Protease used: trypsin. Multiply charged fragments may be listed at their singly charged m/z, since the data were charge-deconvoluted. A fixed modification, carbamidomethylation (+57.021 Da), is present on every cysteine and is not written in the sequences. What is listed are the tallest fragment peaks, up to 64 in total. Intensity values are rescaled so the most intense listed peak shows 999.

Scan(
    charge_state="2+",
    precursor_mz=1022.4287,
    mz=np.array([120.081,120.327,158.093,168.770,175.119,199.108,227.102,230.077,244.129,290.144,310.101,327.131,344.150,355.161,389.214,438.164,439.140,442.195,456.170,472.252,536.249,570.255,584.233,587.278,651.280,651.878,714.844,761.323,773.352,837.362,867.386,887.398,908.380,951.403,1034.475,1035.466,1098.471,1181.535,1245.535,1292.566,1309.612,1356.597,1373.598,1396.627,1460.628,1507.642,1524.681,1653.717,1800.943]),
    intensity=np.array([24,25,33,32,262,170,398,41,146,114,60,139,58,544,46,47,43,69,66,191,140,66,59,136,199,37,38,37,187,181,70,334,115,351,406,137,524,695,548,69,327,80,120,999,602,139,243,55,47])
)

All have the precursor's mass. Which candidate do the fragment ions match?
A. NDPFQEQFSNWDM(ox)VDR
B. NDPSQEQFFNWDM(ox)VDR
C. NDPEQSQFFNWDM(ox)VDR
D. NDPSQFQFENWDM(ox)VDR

NDPEQSQFFNWDM(ox)VDR, labeled C.

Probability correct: 0.99
Ions assigned: 120.081 (Imm-F); 158.093 (y1-NH3); 175.119 (y1); 230.077 (b2); 290.144 (y2); 310.101 (b3-NH3); 327.131 (b3); 355.161 (internal PEQ); 389.214 (y3); 438.164 (b4-H2O); 439.140 (b4-NH3); 442.195 (internal PEQS); 456.170 (b4); 472.252 (y4-CH4SO); 536.249 (y4); 570.255 (internal PEQSQ); 584.233 (b5); 587.278 (y5-CH4SO); 651.280 (y5); 837.362 (y6); 887.398 (y7-CH4SO); 951.403 (y7); 1034.475 (y8-CH4SO); 1098.471 (y8); 1181.535 (y9-CH4SO); 1245.535 (y9); 1373.598 (y10); 1396.627 (y11-CH4SO); 1460.628 (y11); 1524.681 (y12-CH4SO)